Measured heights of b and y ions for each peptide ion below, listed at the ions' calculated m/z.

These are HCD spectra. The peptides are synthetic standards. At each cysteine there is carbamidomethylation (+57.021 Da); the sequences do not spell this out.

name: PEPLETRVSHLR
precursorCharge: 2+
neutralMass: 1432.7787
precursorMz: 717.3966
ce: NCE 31
mass: [604.349,175.119,434.759,227.103,1259.674,868.511,611.362,668.870]
i: [100,27,12,9,9,4,4,4]
ann: ["y10++","y1","y7++","b2","b11","y7","y5","y11++"]

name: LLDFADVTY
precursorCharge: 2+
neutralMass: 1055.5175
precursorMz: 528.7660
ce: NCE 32
mass: [182.081,283.129,675.335,342.202,227.175,560.308,489.271,774.403]
i: [100,37,15,14,10,3,3,3]
ann: ["y1","y2","b6","b3","b2","b5","b4","b7"]

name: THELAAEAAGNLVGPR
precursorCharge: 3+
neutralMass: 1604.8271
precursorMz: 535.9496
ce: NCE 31
mass: [712.410,329.193,428.262,752.357,623.315,783.447,412.201,552.278,655.389,541.346,175.119,376.682,854.484,481.241,894.432,272.172,368.156,1065.496,589.794,951.453,239.114,533.252,312.161,271.176,328.198]
i: [100,89,88,76,40,37,30,30,26,24,22,21,19,17,16,12,12,12,11,10,9,7,7,4,4]
ann: ["y7","y3","y4","b7","b6","y8","b8++","b5","y6","y5","y1","b7++","y9","b4","b9","y2","b3","b11","b12++","b10","b2","b11++","b6++","y5++","y6++"]

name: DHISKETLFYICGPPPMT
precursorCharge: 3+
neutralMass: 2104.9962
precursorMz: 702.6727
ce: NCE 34
mass: [617.809,253.093,445.212,120.066,782.877,348.159,366.177,674.351,542.264,536.277,251.106,1234.610,1071.547,453.209,599.286,924.479,462.743,811.394,928.456,127.050,406.201]
i: [100,89,75,67,60,57,46,38,29,26,21,13,12,12,10,9,7,6,5,4,3]
ann: ["b10++","b2","y4","y1","b13++","y3","b3","b11++","y5","b9++","y2","b10","b9","b4","y6","b8","b8++","b7","b16++","b2++","b7++"]

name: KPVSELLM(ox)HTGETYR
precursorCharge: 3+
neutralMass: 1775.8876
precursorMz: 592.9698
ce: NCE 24
mass: [824.904,776.377,625.294,576.808,726.843,726.342,526.284,863.401,432.204,618.806,914.502,226.155,505.722,767.466,439.230,669.840,325.223,541.298,175.119,654.382,720.364,457.754,1010.436]
i: [100,30,25,22,22,20,16,9,9,7,7,6,6,5,5,5,4,3,3,3,3,3,3]
ann: ["y14++","y13++","y5","b10++","y12++","y6","b9++","y7","y7++","y10++","b8","b2","y8++","b7","y3","b12++","b3","b5","y1","b6","b13++","b8++","y8"]

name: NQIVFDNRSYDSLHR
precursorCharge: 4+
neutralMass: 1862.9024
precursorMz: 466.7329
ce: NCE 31
mass: [705.331,631.797,574.284,243.109,754.866,175.119,512.294,312.178,383.192,470.557,256.651,356.193,627.321,421.534,425.262,503.580,156.593,213.135,877.416]
i: [100,55,45,23,23,21,20,20,19,18,7,7,7,6,5,5,4,2,2]
ann: ["y11++","y10++","y9++","b2","y12++","y1","y4","y2","y9+++","y11+++","y4++","b3","y5","y10+++","y3","y12+++","y2++","y3++","y7"]

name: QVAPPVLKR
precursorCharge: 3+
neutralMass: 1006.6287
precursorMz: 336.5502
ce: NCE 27
mass: [355.240,612.419,416.298,306.713,515.366,390.758,175.119,303.214,709.472,208.653,396.224,299.171,228.134,493.277,258.187,592.345,780.509,152.111]
i: [100,74,48,33,19,15,14,12,5,3,2,2,2,1,1,1,1,1]
ann: ["y6++","y5","y3","y5++","y4","y7++","y1","y2","y6","y3++","b4","b3","b2","b5","y4++","b6","y7","y2++"]

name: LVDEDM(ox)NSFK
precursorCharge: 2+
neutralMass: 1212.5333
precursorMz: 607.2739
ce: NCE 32
mass: [1001.388,213.160,886.361,757.319,1100.456,642.292,381.213,328.187,147.113,495.256,294.181,920.367,550.732]
i: [100,36,17,15,14,12,10,10,9,9,8,6,1]
ann: ["y8","b2","y7","y6","y9","y5","y3","b3","y1","y4","y2","b8","y9++"]

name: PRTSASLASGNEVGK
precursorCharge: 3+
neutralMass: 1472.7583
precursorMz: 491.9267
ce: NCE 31
mass: [690.342,600.310,713.394,761.379,603.310,204.134,784.431,513.278,303.203,147.113,357.201,546.288,300.659,345.674,586.289,381.193,392.719,432.245,436.235,874.463,481.251,254.161,442.241]
i: [100,98,70,57,44,22,17,15,14,14,14,12,11,8,7,4,4,4,3,3,2,2,2]
ann: ["y7","b6","b7","y8","y6","y2","b8","b5","y3","y1","b7++","y5","b6++","y7++","b12++","y8++","b8++","y4","b9++","y9","y10++","b2","b4"]